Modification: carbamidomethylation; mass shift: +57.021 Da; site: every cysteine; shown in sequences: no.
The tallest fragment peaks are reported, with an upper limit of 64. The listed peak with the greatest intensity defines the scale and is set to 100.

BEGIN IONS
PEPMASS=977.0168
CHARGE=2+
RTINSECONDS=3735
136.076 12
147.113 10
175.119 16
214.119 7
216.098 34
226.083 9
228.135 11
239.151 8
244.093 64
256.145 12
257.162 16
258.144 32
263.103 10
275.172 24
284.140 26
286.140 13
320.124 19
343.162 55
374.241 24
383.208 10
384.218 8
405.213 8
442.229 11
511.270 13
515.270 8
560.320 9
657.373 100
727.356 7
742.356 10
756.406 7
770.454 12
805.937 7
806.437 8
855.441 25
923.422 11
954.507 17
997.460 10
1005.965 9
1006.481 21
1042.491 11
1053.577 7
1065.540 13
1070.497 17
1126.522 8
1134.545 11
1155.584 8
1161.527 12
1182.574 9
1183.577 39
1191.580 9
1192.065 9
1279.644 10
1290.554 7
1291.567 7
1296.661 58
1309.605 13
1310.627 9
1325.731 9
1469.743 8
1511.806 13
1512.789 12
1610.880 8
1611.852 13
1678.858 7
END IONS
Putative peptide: NEVVGEGTHFLIPWVQK
Match confidence: almost certain, 99%
Modified residues: none
Bonds covered: 12 of 16
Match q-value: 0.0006
Neutral mass: 1952.019 Da
Marked peaks: {"147.113": "y1", "275.172": "y2", "374.241": "y3", "560.320": "y4", "657.373": "y5", "770.454": "y6", "1325.731": "y11", "1511.806": "y13", "756.406": "y13++", "1610.880": "y14", "805.937": "y14++", "244.093": "b2", "343.162": "b3", "442.229": "b4", "923.422": "b9", "1070.497": "b10", "1183.577": "b11", "1296.661": "b12", "1678.858": "b15", "257.162": "y2-H2O", "258.144": "y2-NH3", "226.083": "b2-H2O", "1279.644": "b12-NH3", "216.098": "a2", "1042.491": "a10", "1155.584": "a11", "228.135": "internal-VQ", "256.145": "internal-PW-CO", "284.140": "internal-PW", "286.140": "internal-VGE", "383.208": "internal-PWV", "511.270": "internal-PWVQ", "806.437": "y14++ isotope"}

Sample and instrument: The protein sample was treated with trypsin for digestion. Peptides were fragmented with HCD.